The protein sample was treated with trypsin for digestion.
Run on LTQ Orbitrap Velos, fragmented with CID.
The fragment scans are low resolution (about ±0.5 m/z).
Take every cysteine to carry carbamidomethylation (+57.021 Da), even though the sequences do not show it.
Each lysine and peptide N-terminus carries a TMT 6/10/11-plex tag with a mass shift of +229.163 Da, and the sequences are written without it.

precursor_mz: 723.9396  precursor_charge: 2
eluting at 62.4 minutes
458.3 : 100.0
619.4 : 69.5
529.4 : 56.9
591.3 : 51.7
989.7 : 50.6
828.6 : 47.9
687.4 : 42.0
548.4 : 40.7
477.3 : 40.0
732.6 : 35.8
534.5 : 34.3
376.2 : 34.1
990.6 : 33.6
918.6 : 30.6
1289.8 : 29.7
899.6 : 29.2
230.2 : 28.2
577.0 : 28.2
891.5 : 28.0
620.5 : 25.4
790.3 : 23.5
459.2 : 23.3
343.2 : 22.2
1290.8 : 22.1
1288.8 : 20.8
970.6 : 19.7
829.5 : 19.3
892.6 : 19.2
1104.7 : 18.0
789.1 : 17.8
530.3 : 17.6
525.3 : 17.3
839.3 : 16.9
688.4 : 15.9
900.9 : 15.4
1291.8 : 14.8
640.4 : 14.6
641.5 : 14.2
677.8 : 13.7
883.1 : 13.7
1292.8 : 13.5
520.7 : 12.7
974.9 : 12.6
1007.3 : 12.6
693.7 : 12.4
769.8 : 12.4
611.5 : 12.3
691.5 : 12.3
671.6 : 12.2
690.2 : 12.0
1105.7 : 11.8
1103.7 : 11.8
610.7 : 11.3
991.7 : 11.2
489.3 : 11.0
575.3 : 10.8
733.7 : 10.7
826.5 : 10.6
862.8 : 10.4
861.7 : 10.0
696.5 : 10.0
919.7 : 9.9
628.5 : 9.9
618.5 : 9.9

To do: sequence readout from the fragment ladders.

From precursor m/z 723.9396 and charge 2+, the neutral mass comes to 1445.865 Da.

y series, read from the C-terminus, starting from water plus a proton (19.018):
y1 376.2: +357.2 = K(+229.16)
y2 477.3: +101.1 = T
y3 548.4: +71.1 = A
y4 619.4: +71.0 = A
y5 732.6: +113.2 = L/I
y6 918.6: +186.0 = W
y7 989.7: +71.1 = A
y8 1104.7: +115.0 = D
From the final y ion to the full peptide (MH+): 342.2 = L/I with the terminal +229.16

b series, N-terminal residue first, counted from a proton (1.007):
b1 343.2: +342.2 = L/I with the terminal +229.16
b2 458.3: +115.1 = D
b3 529.4: +71.1 = A
b5 828.6: +299.2 = a gap consistent with L/I + W
b6 899.6: +71.0 = A
b7 970.6: +71.0 = A
Mass difference, last b ion to MH+ minus H2O: 458.3 = a gap consistent with K(+229.16) + T

The matched peptide reads LDAWIAATK and has a calculated mass of 1445.865 Da. These steps cannot tell L from I.

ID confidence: confident
Labelled peaks:
  376.2 y1
  477.3 y2
  548.4 y3
  619.4 y4
  732.6 y5
  918.6 y6
  989.7 y7
  1104.7 y8
  343.2 b1
  458.3 b2
  529.4 b3
  828.6 b5
  899.6 b6
  970.6 b7
  459.2 b2 M+1
  620.5 y4 M+1
  733.7 y5 M+1
  829.5 b5 M+1
  919.7 y6 M+1
  990.6 y7 M+1
  1105.7 y8 M+1